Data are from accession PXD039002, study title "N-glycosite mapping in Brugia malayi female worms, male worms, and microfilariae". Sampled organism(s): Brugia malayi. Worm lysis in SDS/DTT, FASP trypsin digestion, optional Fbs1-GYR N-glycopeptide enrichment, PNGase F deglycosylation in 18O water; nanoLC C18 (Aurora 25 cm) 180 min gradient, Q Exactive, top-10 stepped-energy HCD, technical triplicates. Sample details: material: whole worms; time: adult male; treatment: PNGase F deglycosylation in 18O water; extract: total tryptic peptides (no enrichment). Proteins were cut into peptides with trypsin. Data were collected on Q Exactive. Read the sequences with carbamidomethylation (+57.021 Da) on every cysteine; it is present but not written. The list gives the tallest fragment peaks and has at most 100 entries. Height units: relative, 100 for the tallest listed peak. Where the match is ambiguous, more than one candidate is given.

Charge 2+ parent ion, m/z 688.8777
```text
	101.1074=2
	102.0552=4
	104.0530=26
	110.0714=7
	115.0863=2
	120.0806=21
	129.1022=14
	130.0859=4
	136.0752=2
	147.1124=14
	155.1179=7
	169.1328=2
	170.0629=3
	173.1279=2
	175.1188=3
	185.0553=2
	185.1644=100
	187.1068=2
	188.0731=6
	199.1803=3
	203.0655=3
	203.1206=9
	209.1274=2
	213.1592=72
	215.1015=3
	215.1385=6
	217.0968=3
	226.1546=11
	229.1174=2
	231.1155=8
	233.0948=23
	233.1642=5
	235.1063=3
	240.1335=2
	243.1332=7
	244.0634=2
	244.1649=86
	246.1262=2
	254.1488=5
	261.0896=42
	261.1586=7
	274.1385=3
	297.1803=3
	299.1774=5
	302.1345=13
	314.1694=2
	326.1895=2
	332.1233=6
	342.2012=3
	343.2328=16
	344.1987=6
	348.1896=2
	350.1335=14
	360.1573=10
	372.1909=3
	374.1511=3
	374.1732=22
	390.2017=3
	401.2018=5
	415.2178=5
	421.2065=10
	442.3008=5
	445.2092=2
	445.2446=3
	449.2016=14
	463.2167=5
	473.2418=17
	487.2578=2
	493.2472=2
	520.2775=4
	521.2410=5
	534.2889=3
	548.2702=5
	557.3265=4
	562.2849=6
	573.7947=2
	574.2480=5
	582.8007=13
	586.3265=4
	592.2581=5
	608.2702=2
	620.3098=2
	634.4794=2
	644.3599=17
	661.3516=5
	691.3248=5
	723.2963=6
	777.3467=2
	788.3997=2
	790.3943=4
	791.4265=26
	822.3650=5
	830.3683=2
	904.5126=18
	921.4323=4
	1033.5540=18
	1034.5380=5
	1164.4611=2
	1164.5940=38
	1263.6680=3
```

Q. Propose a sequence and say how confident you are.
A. IVMELFSDVVPK (99%)

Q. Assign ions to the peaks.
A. 147.1124 -> y1 | 244.1649 -> y2 | 343.2328 -> y3 | 442.3008 -> y4 | 557.3265 -> y5 | 644.3599 -> y6 | 791.4265 -> y7 | 904.5126 -> y8 | 1033.5540 -> y9 | 1164.5940 -> y10 | 582.8007 -> y10(2+) | 1263.6680 -> y11 | 213.1592 -> b2 | 344.1987 -> b3 | 473.2418 -> b4 | 586.3265 -> b5 | 129.1022 -> y1-18 | 130.0859 -> y1-17 | 226.1546 -> y2-18 | 314.1694 -> y6-17(2+) | 573.7947 -> y10-18(2+) | 326.1895 -> b3-18 | 185.1644 -> a2 | 445.2446 -> a4 | 185.0553 -> SD-18 internal | 187.1068 -> DV-28 internal | 203.0655 -> SD internal | 203.1206 -> VM-28 internal | 215.1015 -> DV internal | 215.1385 -> EL-28 internal | 217.0968 -> FS-18 internal | 231.1155 -> VM internal | 233.0948 -> ME-28 internal | 233.1642 -> LF-28 internal | 235.1063 -> FS internal | 243.1332 -> EL internal | 261.0896 -> ME internal | 261.1586 -> LF internal | 302.1345 -> SDV internal | 332.1233 -> FSD-18 internal | 348.1896 -> LFS internal | 350.1335 -> FSD internal | 360.1573 -> VME internal | 372.1909 -> ELF-18 internal | 374.1732 -> MEL internal | 390.2017 -> ELF internal | 401.2018 -> SDVV internal | 449.2016 -> FSDV internal | 463.2167 -> LFSD internal | 521.2410 -> MELF internal | 101.1074 -> K immonium | 102.0552 -> E immonium | 104.0530 -> M immonium | 120.0806 -> F immonium

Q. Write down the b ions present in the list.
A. b2, b3, b4 and b5.

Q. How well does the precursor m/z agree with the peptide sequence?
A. Computed m/z 688.8783, giving -0.9 ppm error.

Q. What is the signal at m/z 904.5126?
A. That peak, m/z 904.5126, is y8: the last 8 residues (LFSDVVPK), charge 1+.